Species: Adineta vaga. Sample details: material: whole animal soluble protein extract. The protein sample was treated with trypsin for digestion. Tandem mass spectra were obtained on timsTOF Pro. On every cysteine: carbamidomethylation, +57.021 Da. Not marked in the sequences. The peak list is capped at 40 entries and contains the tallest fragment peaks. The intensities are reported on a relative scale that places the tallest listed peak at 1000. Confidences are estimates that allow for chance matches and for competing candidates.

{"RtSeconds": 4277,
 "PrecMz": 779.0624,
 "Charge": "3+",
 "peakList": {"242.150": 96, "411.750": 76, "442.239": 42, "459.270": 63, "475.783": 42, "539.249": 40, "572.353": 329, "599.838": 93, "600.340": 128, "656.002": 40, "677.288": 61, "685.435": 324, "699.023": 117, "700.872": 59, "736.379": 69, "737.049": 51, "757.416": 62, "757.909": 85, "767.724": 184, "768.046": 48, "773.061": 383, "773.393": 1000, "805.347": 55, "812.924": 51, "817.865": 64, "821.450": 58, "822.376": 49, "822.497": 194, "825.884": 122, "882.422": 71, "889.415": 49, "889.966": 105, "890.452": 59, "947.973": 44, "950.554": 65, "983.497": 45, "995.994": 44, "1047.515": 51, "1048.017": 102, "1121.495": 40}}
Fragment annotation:
242.150	b2+
411.750	y7++
442.239	y4-NH3+
459.270	y4+
475.783	y8++
539.249	b5-H2O+
572.353	y5+
677.288	b6-NH3+
685.435	y6+
700.872	y12++
736.379	y19+++
757.416	y13++
773.061	precursor-H2O+++
773.393	precursor-NH3+++
805.347	b7-NH3+
812.924	y14-NH3++
821.450	y14++
822.376	b7+
822.497	y7+
825.884	b14++
882.422	b15++
889.966	y15++
950.554	y8+
995.994	b17++
1047.515	y18++
1048.017	y18++ iso1
Call: QLEADHQITDFSQHIINIGR, 0.99
Mods: none
Precursor error: -2.7 ppm
Matched intensity: 78%
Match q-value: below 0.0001
Protein match: F-actin-capping protein subunit beta (EDS130_LOCUS4315, A0A813UAQ9)
Protein positions: 203-222